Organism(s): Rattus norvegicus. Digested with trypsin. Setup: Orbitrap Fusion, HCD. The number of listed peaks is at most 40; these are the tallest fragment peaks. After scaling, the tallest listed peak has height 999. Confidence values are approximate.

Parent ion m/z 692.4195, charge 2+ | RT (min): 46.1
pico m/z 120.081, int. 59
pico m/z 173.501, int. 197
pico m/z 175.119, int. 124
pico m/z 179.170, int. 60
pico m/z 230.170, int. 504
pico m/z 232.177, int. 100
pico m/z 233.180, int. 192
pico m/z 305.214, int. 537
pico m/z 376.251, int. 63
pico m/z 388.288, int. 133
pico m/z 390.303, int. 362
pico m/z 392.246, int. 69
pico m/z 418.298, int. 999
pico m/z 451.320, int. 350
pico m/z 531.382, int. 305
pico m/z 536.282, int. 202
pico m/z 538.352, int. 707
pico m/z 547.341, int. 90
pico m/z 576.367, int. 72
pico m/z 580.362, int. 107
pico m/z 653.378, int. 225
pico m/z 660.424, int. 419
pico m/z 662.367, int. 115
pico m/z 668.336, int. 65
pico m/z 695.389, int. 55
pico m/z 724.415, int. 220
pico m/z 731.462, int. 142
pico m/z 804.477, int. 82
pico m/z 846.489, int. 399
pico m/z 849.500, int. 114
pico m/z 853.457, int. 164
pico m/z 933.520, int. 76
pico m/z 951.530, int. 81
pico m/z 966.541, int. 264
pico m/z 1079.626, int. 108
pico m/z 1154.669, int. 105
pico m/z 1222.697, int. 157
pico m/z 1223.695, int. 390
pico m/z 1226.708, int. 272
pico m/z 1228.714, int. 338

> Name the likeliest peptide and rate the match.
(tmtpro)-LLEADSK(tmtpro), near certain, 99%

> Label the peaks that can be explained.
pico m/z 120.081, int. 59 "?"
pico m/z 173.501, int. 197 "?"
pico m/z 175.119, int. 124 "?"
pico m/z 179.170, int. 60 "?"
pico m/z 230.170, int. 504 "?"
pico m/z 232.177, int. 100 "?"
pico m/z 233.180, int. 192 "?"
pico m/z 305.214, int. 537 "intact tag"
pico m/z 376.251, int. 63 "?"
pico m/z 388.288, int. 133 "?"
pico m/z 390.303, int. 362 "a1"
pico m/z 392.246, int. 69 "?"
pico m/z 418.298, int. 999 "b1"
pico m/z 451.320, int. 350 "y1"
pico m/z 531.382, int. 305 "b2"
pico m/z 536.282, int. 202 "?"
pico m/z 538.352, int. 707 "y2"
pico m/z 547.341, int. 90 "?"
pico m/z 576.367, int. 72 "?"
pico m/z 580.362, int. 107 "?"
pico m/z 653.378, int. 225 "y3"
pico m/z 660.424, int. 419 "b3"
pico m/z 662.367, int. 115 "?"
pico m/z 668.336, int. 65 "?"
pico m/z 695.389, int. 55 "?"
pico m/z 724.415, int. 220 "y4"
pico m/z 731.462, int. 142 "b4"
pico m/z 804.477, int. 82 "?"
pico m/z 846.489, int. 399 "b5"
pico m/z 849.500, int. 114 "?"
pico m/z 853.457, int. 164 "y5"
pico m/z 933.520, int. 76 "b6"
pico m/z 951.530, int. 81 "?"
pico m/z 966.541, int. 264 "y6"
pico m/z 1079.626, int. 108 "?"
pico m/z 1154.669, int. 105 "?"
pico m/z 1222.697, int. 157 "?"
pico m/z 1223.695, int. 390 "?"
pico m/z 1226.708, int. 272 "?"
pico m/z 1228.714, int. 338 "?"

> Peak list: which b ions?
b1, b2, b3, b4, b5 and b6.

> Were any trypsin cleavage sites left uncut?
Missed sites: 0.